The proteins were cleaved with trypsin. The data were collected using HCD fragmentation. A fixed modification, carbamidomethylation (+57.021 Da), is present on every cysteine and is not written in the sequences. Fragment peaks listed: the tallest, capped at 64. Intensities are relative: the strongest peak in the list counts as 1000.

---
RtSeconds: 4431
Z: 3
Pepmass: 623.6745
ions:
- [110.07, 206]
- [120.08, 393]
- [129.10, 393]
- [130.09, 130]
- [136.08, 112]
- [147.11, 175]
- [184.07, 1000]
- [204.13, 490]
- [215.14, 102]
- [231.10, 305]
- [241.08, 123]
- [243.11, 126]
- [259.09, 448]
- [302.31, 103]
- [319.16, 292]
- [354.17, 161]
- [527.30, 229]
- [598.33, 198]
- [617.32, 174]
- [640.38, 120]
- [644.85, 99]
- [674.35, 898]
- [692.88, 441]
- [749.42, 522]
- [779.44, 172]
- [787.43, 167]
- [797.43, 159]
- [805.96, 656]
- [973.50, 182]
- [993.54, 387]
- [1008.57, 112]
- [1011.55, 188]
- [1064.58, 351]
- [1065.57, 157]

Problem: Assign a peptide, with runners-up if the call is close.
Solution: EELLGRVVDALGNAIDGK
Match probability: 99%

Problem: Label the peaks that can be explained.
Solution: 129.10: y1-H2O, 130.09: y1-NH3, 147.11: y1, 204.13: y2, 231.10: a2, 241.08: b2-H2O, 243.11: GNA internal, 259.09: b2, 319.16: y3, 354.17: b3-H2O, 598.33: b11^2, 617.32: y6, 674.35: y7, 692.88: y14^2, 749.42: y15^2, 779.44: b7-H2O, 787.43: y8, 805.96: y16^2, 973.50: y10, 993.54: b9-H2O, 1011.55: b9, 1064.58: b10-H2O, 1065.57: b10-NH3

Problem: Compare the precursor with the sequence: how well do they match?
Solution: Taking 623.6741 as the calculated m/z, the error equals +0.7 ppm.

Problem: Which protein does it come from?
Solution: ATP synthase F(1) complex subunit alpha, mitochondrial (ATP5F1A, P25705, Homo sapiens), residues 144 to 161; number of other genes with the same peptide: 1.

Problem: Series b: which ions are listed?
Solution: b2, b9 and b11.